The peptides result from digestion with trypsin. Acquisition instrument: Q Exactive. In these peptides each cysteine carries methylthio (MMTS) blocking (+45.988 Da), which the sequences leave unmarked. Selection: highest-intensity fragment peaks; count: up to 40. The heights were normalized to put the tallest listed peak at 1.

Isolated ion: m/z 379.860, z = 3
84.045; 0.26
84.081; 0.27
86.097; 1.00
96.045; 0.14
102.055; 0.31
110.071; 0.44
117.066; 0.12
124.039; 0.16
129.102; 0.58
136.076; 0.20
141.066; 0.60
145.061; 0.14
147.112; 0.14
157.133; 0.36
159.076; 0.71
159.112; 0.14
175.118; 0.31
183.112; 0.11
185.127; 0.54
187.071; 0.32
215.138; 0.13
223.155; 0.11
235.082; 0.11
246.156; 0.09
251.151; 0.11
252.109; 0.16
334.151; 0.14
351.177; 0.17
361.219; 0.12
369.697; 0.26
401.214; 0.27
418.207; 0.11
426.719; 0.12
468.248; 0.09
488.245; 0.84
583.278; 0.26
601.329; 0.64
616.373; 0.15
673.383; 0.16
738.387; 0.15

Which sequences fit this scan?
GEVNHISPER
Confidence: confident, 99%

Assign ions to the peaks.
86.097 is Imm-L/I | 488.245 is y4 | 159.076 is a2 | 601.329 is y5 | 110.071 is Imm-H | 187.071 is b2 | 175.118 is y1 | 102.055 is Imm-E | 401.214 is y3 | 369.697 is y6++ | 84.045 is Imm-E-H2O | 351.177 is internal VNH | 252.109 is internal NH | 738.387 is y6 | 426.719 is y7++ | 223.155 is internal HI-CO | 418.207 is y7-NH3++ | 251.151 is internal HI

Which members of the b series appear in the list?
b2.

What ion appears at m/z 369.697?
m/z 369.697 = y6++; the last 6 residues (HISPER), charge 2+.